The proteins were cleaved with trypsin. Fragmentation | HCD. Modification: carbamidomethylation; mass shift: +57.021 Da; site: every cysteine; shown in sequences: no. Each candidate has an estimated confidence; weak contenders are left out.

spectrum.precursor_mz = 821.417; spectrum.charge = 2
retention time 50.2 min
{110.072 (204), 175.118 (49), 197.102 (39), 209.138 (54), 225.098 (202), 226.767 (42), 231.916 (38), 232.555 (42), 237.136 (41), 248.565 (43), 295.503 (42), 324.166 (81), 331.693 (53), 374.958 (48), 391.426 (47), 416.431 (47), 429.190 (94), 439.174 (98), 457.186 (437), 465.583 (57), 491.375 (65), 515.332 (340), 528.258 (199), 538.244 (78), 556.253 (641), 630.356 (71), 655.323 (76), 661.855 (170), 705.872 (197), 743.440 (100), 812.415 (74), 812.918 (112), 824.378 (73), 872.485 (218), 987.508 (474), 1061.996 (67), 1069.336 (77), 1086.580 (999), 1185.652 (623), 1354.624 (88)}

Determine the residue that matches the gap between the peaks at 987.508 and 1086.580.
The gap comes to 99.072. The residue that fits is valine (V), residue mass 99.068.

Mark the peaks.
175.118 [y1] | 515.332 [y4] | 630.356 [y5] | 743.440 [y6] | 872.485 [y7] | 987.508 [y8] | 1086.580 [y9] | 1185.652 [y10] | 661.855 [y11(2+)] | 457.186 [b4] | 556.253 [b5] | 655.323 [b6] | 1354.624 [b12] | 439.174 [b4-18] | 538.244 [b5-18] | 429.190 [a4] | 528.258 [a5] | 812.415 [precursor-18(2+)] | 197.102 [SH-28 internal] | 209.138 [HV-28 internal] | 225.098 [SH internal] | 237.136 [HV internal] | 324.166 [SHV internal] | 110.072 [imm H] | 812.918 [precursor-18(2+) isotope]

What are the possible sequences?
MTSHVVN[+0.9840]EIDNILR, 99%

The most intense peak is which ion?
mz=1086.580; ion=y9; description=the last 9 residues (VNEIDNILR), charge 1+

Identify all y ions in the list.
y1, y4, y5, y6, y7, y8, y9, y10 and y11.

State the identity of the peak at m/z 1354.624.
m/z 1354.624 is assigned as b12, that is, the first 12 residues (MTSHVVNEIDNI), charge 1+.